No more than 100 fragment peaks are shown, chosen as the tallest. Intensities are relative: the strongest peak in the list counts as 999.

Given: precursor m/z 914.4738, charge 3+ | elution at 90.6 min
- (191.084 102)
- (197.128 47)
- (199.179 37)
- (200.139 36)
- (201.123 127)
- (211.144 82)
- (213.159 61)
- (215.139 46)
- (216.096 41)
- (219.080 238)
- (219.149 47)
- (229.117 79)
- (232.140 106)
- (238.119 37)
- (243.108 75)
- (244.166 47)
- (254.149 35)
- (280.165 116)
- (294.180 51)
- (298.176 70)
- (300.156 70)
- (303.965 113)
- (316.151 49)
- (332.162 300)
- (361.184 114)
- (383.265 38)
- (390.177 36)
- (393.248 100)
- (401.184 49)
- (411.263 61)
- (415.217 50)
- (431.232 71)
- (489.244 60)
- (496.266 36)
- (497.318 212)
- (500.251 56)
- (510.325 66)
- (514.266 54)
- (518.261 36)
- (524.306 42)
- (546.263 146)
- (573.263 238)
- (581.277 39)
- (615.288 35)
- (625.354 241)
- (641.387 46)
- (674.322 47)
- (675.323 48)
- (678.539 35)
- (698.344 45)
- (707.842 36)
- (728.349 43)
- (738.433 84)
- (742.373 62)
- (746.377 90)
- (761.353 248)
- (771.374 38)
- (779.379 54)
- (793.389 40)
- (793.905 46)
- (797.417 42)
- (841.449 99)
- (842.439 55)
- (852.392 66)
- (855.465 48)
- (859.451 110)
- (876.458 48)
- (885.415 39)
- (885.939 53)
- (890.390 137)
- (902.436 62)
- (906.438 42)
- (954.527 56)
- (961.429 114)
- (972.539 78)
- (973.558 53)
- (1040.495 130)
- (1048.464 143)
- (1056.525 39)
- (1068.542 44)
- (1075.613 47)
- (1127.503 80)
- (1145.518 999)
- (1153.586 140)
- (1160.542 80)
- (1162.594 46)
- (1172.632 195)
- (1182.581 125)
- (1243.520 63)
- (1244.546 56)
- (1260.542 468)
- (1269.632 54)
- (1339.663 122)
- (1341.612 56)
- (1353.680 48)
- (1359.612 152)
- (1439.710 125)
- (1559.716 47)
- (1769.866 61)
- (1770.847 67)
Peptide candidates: {"SMIVSLDILPLSLVDPSAESQGQEGR": "99%"}
PTMs: none
Calculated monoisotopic mass: 2740.3953 Da
Error: +1.6 ppm
Matched intensity: 60%
Bond coverage: 20 of 25
Observed mass: 2740.400 Da
Residues the ladder does not order: S1-M2, L6-D7, P10-L11, S12-L13, G25-R26
Assignments:
191.084 → a2
201.123 → int. SL
211.144 → int. LP
213.159 → int. IV
216.096 → int. SQ
219.080 → b2
229.117 → int. LD
232.140 → y2
280.165 → int. PLS-18
298.176 → int. PLS
316.151 → int. SLD
332.162 → b3
361.184 → y3
415.217 → int. VSLD
431.232 → b4
489.244 → y4
500.251 → b5-18
510.325 → int. PLSLV
518.261 → b5
546.263 → y5
573.263 → y11(2+)
625.354 → int. PLSLVD
674.322 → y6
728.349 → y14-17(2+)
746.377 → b7
761.353 → y7
841.449 → b8-18
859.451 → b8
890.390 → y8
954.527 → b9-18
961.429 → y9
972.539 → b9
1048.464 → y10
1127.503 → y11-18
1145.518 → y11
1243.520 → y12-17
1260.542 → y12
1341.612 → y13-18
1359.612 → y13
1559.716 → y15
1769.866 → y17

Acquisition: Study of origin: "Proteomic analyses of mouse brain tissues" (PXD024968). The sample was taken from Mus musculus. Digestion was done with trypsin. For these measurements the instrument was Q Exactive HF and fragmentation was done by HCD.